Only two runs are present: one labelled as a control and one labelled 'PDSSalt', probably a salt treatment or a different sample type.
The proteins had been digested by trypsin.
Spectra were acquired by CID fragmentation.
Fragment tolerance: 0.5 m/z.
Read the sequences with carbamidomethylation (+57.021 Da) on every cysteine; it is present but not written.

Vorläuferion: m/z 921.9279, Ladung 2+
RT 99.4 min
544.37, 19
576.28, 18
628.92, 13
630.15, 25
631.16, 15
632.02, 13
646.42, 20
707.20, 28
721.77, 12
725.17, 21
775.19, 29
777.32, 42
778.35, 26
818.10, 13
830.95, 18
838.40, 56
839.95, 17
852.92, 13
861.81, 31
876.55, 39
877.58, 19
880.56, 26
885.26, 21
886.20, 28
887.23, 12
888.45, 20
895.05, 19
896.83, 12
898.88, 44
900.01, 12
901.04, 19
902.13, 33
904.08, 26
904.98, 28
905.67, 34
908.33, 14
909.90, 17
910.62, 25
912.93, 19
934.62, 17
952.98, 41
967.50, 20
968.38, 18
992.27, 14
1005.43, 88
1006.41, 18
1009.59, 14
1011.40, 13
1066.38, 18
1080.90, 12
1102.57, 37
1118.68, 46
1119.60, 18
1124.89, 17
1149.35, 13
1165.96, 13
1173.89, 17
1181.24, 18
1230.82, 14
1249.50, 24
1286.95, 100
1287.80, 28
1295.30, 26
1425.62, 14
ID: EDSDFMIEVMDIALSK
Assignment confidence: 0.90
Mods: none
Calculated monoisotopic mass: 1841.8427 Da
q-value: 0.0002
Observed mass: 1841.841 Da
Peak labels: y9 at 1005.43 | b7 at 838.40 | y10 at 1118.68 | y7 at 777.32 | y8 at 876.55 | b6-H2O at 707.20 | y7 13C at 778.35 | y11 at 1249.50 | b6 at 725.17 | b8 at 967.50 | y6 at 646.42 | parent-H2O²⁺ at 912.93 | y8 13C at 877.58 | b9 at 1066.38 | y10 13C at 1119.60 | b5-H2O at 576.28 | y9 13C at 1006.41 | b12 at 1425.62